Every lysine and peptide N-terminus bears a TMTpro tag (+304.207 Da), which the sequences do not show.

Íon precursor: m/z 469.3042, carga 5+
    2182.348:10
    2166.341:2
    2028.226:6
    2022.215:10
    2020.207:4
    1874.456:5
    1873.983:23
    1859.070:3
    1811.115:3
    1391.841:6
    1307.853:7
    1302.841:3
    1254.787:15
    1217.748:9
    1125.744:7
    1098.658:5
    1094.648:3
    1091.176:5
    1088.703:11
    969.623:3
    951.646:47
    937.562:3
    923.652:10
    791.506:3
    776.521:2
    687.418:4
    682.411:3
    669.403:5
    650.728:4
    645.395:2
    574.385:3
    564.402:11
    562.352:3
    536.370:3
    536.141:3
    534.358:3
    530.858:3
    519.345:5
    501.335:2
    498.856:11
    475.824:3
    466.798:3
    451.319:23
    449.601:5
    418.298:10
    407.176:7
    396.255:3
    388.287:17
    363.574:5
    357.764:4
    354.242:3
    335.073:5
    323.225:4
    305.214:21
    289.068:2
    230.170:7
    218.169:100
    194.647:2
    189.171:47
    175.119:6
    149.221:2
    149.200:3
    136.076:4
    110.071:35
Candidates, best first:
1. LTKHEEKLK (99%)
PTMs: only the fixed ones
Cleavages seen: 8 of 8
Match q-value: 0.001
Source protein: Large ribosomal subunit protein uL29 (Rpl35, Q6ZWV7)
Species: Mus musculus
Labelled peaks: 451.319: y1, 564.402: y2, 498.856: y3(2+), 1125.744: y4, 1254.787: y5, 1391.841: y6, 418.298: b1, 519.345: b2, 951.646: b3, 1088.703: b4, 363.574: b4(3+), 1217.748: b5, 449.601: b6(3+), 687.418: y6-18(2+), 501.335: b2-18, 923.652: a3, 110.071: immonium H, 305.214: cleaved tag

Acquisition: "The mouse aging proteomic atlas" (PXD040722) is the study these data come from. Source organism: Mus musculus. Sample conditions: strain: C57BL/6J; genotype: wild type; mixed in run: ages 6, 15, 24 and 30 months. The enzyme used for digestion was trypsin. Acquired on Orbitrap Fusion Lumos.